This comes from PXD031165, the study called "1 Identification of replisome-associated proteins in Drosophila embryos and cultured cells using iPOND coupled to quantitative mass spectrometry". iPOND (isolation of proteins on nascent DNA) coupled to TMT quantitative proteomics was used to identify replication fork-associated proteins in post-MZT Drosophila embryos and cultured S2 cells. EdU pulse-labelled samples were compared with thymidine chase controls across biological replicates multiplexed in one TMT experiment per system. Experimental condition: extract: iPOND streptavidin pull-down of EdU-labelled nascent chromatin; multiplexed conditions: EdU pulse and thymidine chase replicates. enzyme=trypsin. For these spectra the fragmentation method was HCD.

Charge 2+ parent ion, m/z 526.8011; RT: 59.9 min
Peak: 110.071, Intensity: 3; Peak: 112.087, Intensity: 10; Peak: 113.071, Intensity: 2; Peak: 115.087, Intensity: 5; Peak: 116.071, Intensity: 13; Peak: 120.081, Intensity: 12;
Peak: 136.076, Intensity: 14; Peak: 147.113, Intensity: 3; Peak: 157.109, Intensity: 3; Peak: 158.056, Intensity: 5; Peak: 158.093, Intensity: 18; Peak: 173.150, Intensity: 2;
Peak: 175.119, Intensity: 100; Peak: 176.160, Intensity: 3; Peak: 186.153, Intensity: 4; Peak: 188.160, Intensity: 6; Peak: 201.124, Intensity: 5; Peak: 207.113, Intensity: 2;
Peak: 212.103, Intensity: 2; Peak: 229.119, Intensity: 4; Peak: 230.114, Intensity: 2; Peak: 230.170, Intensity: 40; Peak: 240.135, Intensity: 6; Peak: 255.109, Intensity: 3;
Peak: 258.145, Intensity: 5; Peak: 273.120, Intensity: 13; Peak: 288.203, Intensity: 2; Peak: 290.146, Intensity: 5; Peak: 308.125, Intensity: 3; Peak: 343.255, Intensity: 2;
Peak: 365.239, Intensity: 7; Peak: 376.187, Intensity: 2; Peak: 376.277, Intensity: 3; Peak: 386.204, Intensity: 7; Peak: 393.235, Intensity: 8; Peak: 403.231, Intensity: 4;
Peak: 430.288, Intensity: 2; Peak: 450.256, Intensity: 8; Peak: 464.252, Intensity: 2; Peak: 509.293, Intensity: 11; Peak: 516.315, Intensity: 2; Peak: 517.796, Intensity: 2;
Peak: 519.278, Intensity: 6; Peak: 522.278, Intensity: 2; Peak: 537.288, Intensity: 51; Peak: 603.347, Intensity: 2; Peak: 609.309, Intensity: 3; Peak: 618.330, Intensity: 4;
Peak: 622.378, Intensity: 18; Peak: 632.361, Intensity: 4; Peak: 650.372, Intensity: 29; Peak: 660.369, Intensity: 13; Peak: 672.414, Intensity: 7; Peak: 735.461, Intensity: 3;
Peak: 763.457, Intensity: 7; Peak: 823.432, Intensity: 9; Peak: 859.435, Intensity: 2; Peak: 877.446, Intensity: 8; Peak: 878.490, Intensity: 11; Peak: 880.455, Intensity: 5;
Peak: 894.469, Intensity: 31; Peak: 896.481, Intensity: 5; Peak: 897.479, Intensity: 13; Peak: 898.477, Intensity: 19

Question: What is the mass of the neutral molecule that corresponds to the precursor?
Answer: Result 1051.588 Da; calc: (m/z − 1.00728) × 2.

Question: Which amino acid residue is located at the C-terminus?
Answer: Arginine (R).

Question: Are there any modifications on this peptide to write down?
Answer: Yes. The peptide carries the following: a TMT 6/10/11-plex tag on the N-terminus.

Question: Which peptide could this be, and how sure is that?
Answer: [TMT6plex]-YGSILDR (almost certain)

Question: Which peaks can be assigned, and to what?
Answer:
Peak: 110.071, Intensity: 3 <n/a>; Peak: 112.087, Intensity: 10 <imm(R-17)>; Peak: 113.071, Intensity: 2 <n/a>; Peak: 115.087, Intensity: 5 <n/a>; Peak: 116.071, Intensity: 13 <n/a>; Peak: 120.081, Intensity: 12 <n/a>;
Peak: 136.076, Intensity: 14 <imm(Y)>; Peak: 147.113, Intensity: 3 <n/a>; Peak: 157.109, Intensity: 3 <y1-18>; Peak: 158.056, Intensity: 5 <n/a>; Peak: 158.093, Intensity: 18 <y1-17>; Peak: 173.150, Intensity: 2 <n/a>;
Peak: 175.119, Intensity: 100 <y1>; Peak: 176.160, Intensity: 3 <n/a>; Peak: 186.153, Intensity: 4 <n/a>; Peak: 188.160, Intensity: 6 <n/a>; Peak: 201.124, Intensity: 5 <int SI>; Peak: 207.113, Intensity: 2 <n/a>;
Peak: 212.103, Intensity: 2 <n/a>; Peak: 229.119, Intensity: 4 <int LD>; Peak: 230.114, Intensity: 2 <n/a>; Peak: 230.170, Intensity: 40 <tag ion>; Peak: 240.135, Intensity: 6 <int GSI-18>; Peak: 255.109, Intensity: 3 <n/a>;
Peak: 258.145, Intensity: 5 <int GSI>; Peak: 273.120, Intensity: 13 <y2-17>; Peak: 288.203, Intensity: 2 <n/a>; Peak: 290.146, Intensity: 5 <y2>; Peak: 308.125, Intensity: 3 <n/a>; Peak: 343.255, Intensity: 2 <n/a>;
Peak: 365.239, Intensity: 7 <a1>; Peak: 376.187, Intensity: 2 <n/a>; Peak: 376.277, Intensity: 3 <n/a>; Peak: 386.204, Intensity: 7 <y3-17>; Peak: 393.235, Intensity: 8 <b1>; Peak: 403.231, Intensity: 4 <y3>;
Peak: 430.288, Intensity: 2 <n/a>; Peak: 450.256, Intensity: 8 <b2>; Peak: 464.252, Intensity: 2 <n/a>; Peak: 509.293, Intensity: 11 <a3>; Peak: 516.315, Intensity: 2 <y4>; Peak: 517.796, Intensity: 2 <parent-18^2>;
Peak: 519.278, Intensity: 6 <b3-18>; Peak: 522.278, Intensity: 2 <n/a>; Peak: 537.288, Intensity: 51 <b3>; Peak: 603.347, Intensity: 2 <y5>; Peak: 609.309, Intensity: 3 <n/a>; Peak: 618.330, Intensity: 4 <n/a>;
Peak: 622.378, Intensity: 18 <a4>; Peak: 632.361, Intensity: 4 <b4-18>; Peak: 650.372, Intensity: 29 <b4>; Peak: 660.369, Intensity: 13 <y6>; Peak: 672.414, Intensity: 7 <n/a>; Peak: 735.461, Intensity: 3 <a5>;
Peak: 763.457, Intensity: 7 <b5>; Peak: 823.432, Intensity: 9 <n/a>; Peak: 859.435, Intensity: 2 <n/a>; Peak: 877.446, Intensity: 8 <n/a>; Peak: 878.490, Intensity: 11 <b6>; Peak: 880.455, Intensity: 5 <n/a>;
Peak: 894.469, Intensity: 31 <n/a>; Peak: 896.481, Intensity: 5 <n/a>; Peak: 897.479, Intensity: 13 <n/a>; Peak: 898.477, Intensity: 19 <n/a>

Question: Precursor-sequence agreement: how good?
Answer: Using the theoretical m/z of 526.8005, one obtains an error of +1.1 ppm.